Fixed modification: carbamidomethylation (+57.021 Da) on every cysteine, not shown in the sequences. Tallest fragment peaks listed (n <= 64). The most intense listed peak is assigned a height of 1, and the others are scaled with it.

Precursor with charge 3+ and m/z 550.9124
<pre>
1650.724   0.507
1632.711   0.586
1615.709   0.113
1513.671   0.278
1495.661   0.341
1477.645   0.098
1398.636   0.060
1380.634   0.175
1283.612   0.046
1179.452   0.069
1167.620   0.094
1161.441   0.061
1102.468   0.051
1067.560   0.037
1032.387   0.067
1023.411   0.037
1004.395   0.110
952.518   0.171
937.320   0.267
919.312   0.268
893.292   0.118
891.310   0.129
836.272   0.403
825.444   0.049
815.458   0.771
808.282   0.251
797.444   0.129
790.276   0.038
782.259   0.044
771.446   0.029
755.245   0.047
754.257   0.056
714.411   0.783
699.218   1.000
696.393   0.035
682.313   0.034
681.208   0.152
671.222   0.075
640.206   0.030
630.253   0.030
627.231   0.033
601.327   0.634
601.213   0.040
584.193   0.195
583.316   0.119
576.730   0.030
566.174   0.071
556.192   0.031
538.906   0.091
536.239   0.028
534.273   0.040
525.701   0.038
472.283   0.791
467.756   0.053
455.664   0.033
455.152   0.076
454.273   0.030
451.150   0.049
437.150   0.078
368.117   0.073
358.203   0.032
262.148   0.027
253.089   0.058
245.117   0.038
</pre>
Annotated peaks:
262.148,y2 +SR
472.283,y4 +PL
601.327,y5 +E
714.411,y6 +I
815.458,y7 +T
952.518,y8 +H
1067.560,y9 +D
534.273,y9++
1283.612,y11 +SE
1398.636,y12 +D
1513.671,y13 +D
253.089,b2 +HD
368.117,b3 +D
455.152,b4 +S
584.193,b5 +E
699.218,b6 +D
836.272,b7 +H
937.320,b8 +T
525.701,b9++ +I
1179.452,b10 +E
358.203,y3-NH3
454.273,y4-H2O
583.316,y5-H2O
696.393,y6-H2O
797.444,y7-H2O
467.756,y8-H2O++
1380.634,y12-H2O
1495.661,y13-H2O
566.174,b5-H2O
681.208,b6-H2O
919.312,b8-H2O
1032.387,b9-H2O
1161.441,b10-H2O
556.192,a5
671.222,a6
808.282,a7
1650.724,precursor
Possible sequences: {"HDDSEDHTIEPLSR": "firm"}
Modifications: none | Molecular formula: C67H103N21O28 | Monoisotopic mass: 1649.7281 Da | Error: -7.7 ppm | Intensity explained: 80% | Cleavages seen: 11 of 13 | Protein match: Zinc finger protein 185 (Zfp185, G5E8W8) | Residues: 45-58 | Species: Mus musculus

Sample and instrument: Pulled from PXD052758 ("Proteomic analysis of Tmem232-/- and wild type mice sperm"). Sample origin: Mus musculus. Experimental condition: material: sperm from caudal epididymis; time: 8 weeks old; multiplexed genotypes: Tmem232 knockout and wild type. Peptides were generated by digestion with trypsin. Run on timsTOF Pro. Where isotope peaks gave a fragment's charge, it was converted to its singly charged m/z.